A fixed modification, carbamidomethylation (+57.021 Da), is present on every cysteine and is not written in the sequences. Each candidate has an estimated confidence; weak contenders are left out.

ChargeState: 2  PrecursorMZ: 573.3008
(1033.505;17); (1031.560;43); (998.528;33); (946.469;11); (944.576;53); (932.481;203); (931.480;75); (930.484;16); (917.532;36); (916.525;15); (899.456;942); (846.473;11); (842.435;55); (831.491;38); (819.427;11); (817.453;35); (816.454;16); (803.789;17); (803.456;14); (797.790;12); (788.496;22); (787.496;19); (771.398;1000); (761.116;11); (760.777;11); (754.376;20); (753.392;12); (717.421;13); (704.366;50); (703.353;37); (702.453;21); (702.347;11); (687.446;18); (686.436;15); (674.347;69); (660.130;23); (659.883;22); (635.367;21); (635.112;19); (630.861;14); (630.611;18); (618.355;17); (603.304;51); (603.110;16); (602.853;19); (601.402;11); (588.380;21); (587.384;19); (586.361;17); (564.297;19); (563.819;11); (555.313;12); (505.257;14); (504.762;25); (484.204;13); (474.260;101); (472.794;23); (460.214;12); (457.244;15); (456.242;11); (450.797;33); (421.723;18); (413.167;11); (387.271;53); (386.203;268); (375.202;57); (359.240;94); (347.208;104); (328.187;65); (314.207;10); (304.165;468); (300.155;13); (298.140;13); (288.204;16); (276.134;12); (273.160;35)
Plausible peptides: {"FVGAPAEDALR": 0.99}
Modified residues: none | Elemental formula: C51H80N14O16 | Calculated mass: 1144.5877 Da | Error: -0.5 ppm | Bonds covered: 8 of 10 | Measured neutral mass: 1144.587 Da
Peaks accounted for: 771.398 [y7], 899.456 [y9], 304.165 [b3], 386.203 [y7++], 347.208 [a4], 359.240 [y3], 674.347 [y6], 375.202 [b4], 842.435 [y8], 603.304 [y5], 998.528 [y10], 754.376 [y7-NH3], 564.297 [prec-H2O++], 421.723 [y8++], 288.204 [y2], 457.244 [y4-NH3], 298.140 [PAE internal], 300.155 [DAL internal], 484.204 [PAEDA internal], 753.392 [y7-H2O], 413.167 [PAED internal]

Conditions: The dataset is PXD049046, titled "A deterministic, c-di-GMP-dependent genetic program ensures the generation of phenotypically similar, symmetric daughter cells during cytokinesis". Sample species: Myxococcus xanthus. Recorded for this sample: material: cells; treatment: biotin 100 µM and cephalexin 35 µg/ml; time: 4 h; medium: 1% CTT liquid medium; extract: streptavidin enrichment of biotinylated proteins, on-bead tryptic digest. Cleaved with trypsin. The measurements used Orbitrap Exploris 480 as the mass spectrometer and HCD for fragmentation.